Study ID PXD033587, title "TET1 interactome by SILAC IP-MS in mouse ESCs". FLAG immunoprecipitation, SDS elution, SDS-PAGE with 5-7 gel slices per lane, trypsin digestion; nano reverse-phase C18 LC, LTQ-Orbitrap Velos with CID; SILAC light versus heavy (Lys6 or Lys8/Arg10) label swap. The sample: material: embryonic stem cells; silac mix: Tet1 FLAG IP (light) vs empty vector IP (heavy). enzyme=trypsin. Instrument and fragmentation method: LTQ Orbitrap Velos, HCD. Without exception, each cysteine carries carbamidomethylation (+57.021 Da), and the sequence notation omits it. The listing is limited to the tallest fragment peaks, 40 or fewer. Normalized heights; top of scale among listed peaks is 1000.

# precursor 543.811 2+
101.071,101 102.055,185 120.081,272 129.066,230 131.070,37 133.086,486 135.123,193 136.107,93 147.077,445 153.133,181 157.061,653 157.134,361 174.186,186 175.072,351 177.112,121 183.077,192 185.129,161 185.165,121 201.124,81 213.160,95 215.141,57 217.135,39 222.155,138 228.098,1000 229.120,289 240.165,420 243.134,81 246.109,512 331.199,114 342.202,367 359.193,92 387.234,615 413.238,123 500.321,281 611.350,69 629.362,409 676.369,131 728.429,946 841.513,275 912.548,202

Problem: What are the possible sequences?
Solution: SSAIVEIFSK[Label:13C(6)]
ID confidence: 0.99

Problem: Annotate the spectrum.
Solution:
  102.055 Imm-E
  120.081 Imm-F
  135.123 y1-H2O
  136.107 y1-NH3
  147.077 a2
  153.133 y1
  157.061 b2-H2O
  157.134 int. AI-CO
  175.072 b2
  185.129 int. AI
  185.165 int. IV-CO
  201.124 int. VE-CO
  213.160 int. IV
  215.141 int. EI-CO
  222.155 y2-H2O
  228.098 b3-H2O
  229.120 int. VE
  240.165 y2
  243.134 int. EI
  246.109 b3
  331.199 a4
  342.202 int. IVE
  359.193 b4
  387.234 y3
  413.238 int. AIVE
  500.321 y4
  611.350 y5-H2O
  629.362 y5
  728.429 y6
  841.513 y7
  912.548 y8

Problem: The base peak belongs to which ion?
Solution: The peak at m/z 228.098 is b3-H2O: the first 3 residues (SSA), charge 1+ after loss of water.

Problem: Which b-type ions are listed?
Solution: b2, b3 and b4.

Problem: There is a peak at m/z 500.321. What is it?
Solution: mz=500.321; ion=y4; description=the last 4 residues (IFSK), charge 1+

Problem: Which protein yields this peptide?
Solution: LIM domain and actin-binding protein 1 (Lima1, Q9ERG0), residues 31 to 40.